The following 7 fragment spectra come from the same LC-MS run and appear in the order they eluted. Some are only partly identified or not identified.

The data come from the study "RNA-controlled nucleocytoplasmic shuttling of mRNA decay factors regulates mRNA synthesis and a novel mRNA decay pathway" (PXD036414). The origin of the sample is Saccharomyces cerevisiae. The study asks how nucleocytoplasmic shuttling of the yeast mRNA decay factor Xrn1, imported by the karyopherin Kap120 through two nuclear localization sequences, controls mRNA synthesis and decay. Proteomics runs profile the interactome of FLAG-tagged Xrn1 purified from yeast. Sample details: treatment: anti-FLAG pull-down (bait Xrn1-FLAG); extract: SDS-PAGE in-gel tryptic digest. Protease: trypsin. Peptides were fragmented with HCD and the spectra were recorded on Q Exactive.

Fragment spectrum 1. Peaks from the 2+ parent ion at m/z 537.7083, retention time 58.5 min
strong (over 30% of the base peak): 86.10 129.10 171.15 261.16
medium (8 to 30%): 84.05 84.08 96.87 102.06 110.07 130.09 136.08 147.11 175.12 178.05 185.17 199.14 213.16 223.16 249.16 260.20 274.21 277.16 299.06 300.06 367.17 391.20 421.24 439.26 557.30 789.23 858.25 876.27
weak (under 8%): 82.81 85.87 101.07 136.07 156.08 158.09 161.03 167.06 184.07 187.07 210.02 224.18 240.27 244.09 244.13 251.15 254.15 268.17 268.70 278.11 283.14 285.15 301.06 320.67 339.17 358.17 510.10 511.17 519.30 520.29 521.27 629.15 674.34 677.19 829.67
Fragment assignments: none
Call: no confident match

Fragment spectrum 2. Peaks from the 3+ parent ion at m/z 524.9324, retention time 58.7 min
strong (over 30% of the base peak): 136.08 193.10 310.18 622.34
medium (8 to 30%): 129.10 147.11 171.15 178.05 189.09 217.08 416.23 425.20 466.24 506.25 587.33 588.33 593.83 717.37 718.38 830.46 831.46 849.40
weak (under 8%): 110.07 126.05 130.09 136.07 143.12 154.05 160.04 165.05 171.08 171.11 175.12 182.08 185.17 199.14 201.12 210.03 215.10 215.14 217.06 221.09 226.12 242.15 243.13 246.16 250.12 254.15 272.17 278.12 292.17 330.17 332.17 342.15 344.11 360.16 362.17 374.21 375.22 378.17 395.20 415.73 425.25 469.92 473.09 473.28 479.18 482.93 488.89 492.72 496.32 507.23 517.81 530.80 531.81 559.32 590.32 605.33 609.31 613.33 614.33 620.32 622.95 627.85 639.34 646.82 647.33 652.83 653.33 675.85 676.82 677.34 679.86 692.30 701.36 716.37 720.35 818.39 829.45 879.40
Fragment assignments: none
Call: unknown

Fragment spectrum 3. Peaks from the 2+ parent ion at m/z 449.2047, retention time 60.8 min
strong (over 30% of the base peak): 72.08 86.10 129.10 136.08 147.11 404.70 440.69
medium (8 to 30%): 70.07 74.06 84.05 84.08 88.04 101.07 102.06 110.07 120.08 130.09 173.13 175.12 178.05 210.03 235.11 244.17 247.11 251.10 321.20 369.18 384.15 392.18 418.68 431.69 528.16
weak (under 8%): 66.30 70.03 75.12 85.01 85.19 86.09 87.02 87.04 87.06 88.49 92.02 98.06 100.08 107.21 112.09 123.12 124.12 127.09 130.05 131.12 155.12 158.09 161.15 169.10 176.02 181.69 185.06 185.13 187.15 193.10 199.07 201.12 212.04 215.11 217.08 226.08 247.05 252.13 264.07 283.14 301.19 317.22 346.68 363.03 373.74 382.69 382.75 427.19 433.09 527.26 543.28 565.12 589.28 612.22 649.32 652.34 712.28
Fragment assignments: none
Call: no reliable match

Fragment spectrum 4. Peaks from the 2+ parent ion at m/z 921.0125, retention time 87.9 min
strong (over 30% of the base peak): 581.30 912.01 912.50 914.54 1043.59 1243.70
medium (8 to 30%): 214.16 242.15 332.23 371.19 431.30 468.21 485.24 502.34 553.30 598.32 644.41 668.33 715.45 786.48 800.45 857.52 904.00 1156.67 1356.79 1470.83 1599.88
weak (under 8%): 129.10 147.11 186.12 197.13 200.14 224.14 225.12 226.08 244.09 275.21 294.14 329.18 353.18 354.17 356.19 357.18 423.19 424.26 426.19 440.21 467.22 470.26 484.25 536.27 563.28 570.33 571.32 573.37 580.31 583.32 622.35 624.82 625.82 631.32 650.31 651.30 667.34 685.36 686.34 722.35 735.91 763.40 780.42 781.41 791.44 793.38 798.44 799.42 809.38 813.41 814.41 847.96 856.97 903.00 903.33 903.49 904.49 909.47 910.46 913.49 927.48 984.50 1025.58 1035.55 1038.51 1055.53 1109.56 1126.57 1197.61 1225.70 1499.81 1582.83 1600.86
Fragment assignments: none
Call: unidentified

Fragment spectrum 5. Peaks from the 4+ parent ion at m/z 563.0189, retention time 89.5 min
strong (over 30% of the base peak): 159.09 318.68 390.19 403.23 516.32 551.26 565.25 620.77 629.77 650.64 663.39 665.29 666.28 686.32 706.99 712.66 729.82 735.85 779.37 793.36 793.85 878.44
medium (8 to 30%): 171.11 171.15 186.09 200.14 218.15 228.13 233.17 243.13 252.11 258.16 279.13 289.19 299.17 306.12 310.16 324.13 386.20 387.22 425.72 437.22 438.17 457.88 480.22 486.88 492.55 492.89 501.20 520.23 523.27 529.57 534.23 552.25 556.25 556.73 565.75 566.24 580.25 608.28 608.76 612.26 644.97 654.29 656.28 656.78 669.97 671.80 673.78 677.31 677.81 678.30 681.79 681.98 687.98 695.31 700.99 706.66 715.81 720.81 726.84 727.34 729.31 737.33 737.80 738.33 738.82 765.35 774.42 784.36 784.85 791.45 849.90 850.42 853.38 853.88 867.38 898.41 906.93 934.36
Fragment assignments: none
Call: unidentified

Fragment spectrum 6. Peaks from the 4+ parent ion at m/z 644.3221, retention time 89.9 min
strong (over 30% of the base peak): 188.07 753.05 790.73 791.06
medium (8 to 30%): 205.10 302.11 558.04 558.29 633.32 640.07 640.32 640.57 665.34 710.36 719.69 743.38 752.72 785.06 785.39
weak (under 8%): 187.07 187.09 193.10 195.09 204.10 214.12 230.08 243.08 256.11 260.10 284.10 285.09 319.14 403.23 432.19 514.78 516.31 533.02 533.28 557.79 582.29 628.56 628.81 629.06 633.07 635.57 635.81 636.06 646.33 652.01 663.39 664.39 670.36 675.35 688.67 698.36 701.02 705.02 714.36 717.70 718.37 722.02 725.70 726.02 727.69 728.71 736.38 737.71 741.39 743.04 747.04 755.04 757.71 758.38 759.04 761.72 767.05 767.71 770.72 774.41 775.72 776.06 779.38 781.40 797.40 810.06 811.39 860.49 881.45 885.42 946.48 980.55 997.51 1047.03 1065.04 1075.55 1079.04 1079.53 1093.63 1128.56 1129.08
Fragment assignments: none
Call: not identified

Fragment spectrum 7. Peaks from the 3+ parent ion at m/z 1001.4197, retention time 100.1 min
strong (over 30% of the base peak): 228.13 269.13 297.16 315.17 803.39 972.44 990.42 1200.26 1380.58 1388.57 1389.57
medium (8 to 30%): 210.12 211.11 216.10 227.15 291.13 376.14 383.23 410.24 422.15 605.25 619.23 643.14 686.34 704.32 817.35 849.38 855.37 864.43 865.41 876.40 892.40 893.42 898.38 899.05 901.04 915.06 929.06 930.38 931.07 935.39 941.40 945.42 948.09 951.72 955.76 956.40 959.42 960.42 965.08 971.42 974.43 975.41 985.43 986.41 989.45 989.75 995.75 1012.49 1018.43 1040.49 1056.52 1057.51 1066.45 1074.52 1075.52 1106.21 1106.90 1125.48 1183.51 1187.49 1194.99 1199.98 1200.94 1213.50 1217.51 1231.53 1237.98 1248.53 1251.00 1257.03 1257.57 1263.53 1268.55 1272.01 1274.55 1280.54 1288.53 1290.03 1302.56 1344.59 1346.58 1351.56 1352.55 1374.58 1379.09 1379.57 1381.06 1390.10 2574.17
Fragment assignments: none
Call: no reliable match